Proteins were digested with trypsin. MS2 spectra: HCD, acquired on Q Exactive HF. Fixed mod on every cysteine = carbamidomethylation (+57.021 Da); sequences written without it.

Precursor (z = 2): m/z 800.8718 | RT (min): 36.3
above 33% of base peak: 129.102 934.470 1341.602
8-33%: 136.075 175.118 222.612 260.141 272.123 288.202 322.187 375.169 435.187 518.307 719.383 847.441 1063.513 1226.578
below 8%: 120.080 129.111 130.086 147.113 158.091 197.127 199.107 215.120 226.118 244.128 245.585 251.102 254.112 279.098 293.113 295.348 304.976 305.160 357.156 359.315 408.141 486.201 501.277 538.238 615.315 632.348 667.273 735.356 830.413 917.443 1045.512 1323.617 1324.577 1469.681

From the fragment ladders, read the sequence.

In neutral form, the 2+ precursor at m/z 800.8718 has a mass of 1599.729 Da.

The y series is read from the C-terminus and starts from water plus a proton (19.018):
y1 175.118: +156.100 = R
y2 322.187: +147.069 = F
y4 518.307: +196.120 = a gap that may be P + V (this step gives no order)
y5 632.348: +114.041 = N
y6 719.383: +87.035 = S
y7 847.441: +128.058 = Q
y8 934.470: +87.029 = S
y9 1063.513: +129.043 = E
y10 1226.578: +163.065 = Y
y11 1341.602: +115.024 = D
Interval from the last y ion to the full peptide (MH+): 259.13 = a gap that may be K + M (this step gives no order)

b series, read from the N-terminus, starting from a proton (1.007):
b2 260.141: +259.134 = a gap that may be K + M (this step gives no order)
b3 375.169: +115.028 = D
b5 667.273: +292.104 = a gap that may be E + Y (this step gives no order)

What the steps support is {259.134}DYESQSN{196.120}FR; they leave the rest open.

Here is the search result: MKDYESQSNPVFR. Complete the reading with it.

259.134 = MK (calculated 259.135)
196.120 = PV (calculated 196.121)
Whole peptide: calculated 1599.735 Da, measured 1599.729.

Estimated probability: 99%
Fragment matches: y1 +R 175.118, y2 +F 322.187, y4 +PV 518.307, y5 +N 632.348, y6 +S 719.383, y7 +Q 847.441, y8 +S 934.470, y9 +E 1063.513, y10 +Y 1226.578, y11 +D 1341.602, y12^2 +K 735.356, b2 +MK 260.141, b3 +D 375.169, b5 +YE 667.273, y1-17 158.091, y2-17 305.160, y4-17 501.277, y7-17 830.413, y8-17 917.443, y9-18 1045.512, y11-17 1324.577, b3-18 357.156, int. PV 197.127, int. KD 244.128, int. DY-28 251.102, int. DY 279.098, int. YE 293.113, int. DYE 408.141, imm F 120.080, imm R 129.111, imm Y 136.075